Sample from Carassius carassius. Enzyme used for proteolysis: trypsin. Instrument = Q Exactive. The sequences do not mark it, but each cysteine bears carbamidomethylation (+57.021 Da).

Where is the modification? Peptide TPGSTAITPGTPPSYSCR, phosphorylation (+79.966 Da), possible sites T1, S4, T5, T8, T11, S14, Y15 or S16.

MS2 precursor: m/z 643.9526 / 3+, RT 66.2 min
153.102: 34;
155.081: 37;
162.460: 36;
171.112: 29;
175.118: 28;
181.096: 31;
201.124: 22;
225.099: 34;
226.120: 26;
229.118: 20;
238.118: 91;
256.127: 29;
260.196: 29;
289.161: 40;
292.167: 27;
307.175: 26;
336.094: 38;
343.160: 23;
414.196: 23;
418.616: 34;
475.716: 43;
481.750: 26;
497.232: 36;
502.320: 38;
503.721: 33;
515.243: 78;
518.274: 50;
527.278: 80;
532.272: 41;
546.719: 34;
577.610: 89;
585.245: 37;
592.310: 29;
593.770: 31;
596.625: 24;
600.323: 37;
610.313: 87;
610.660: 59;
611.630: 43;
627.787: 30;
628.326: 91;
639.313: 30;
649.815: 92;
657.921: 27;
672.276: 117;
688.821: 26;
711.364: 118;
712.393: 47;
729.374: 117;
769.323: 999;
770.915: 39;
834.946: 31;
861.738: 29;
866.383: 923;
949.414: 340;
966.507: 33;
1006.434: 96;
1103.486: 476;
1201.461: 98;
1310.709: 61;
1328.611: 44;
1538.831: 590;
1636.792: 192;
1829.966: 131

TPGSTAITPGT(+79.97)PPSYSCR, with T11 as the site. Checked against b8 at 729.374 and y10 at 1201.461: T11 fits, no fit for T8. y5 at 672.276 and y6 at 769.323 can be explained by T11 but not by S14. ion(s): y4 at 585.245, y5 at 672.276 and y6 at 769.323 | fits: T11 | does not fit: Y15.

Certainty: very high
Ions assigned: 769.323: y6 | 866.383: y7 | 1103.486: y10-H3PO4 | 949.414: y8-H3PO4 | 711.364: b8-H2O | 672.276: y5 | 729.374: b8 | 1201.461: y10 | 1006.434: y9-H3PO4 | 238.118: b3-H2O | 628.326: b7 | 610.313: b7-H2O | 527.278: internal PGSTAI | 515.243: b6 | 336.094: internal PGT(+79.97) | 155.081: internal PG | 585.245: y4 | 497.232: b6-H2O | 503.721: y9-H3PO4^2 | 181.096: b2-H2O | 256.127: b3 | 171.112: a2 | 175.118: y1 | 343.160: b4 | 414.196: internal PGSTA